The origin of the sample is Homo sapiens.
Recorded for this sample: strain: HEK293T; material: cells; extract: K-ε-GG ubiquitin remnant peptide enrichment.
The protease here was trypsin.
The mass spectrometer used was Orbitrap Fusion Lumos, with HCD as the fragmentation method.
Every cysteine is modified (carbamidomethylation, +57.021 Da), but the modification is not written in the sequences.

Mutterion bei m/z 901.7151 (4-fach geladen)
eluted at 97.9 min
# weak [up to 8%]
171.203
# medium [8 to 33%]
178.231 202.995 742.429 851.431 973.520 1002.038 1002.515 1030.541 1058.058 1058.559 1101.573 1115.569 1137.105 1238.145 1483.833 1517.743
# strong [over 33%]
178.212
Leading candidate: none found
Measured neutral mass: 3602.831 Da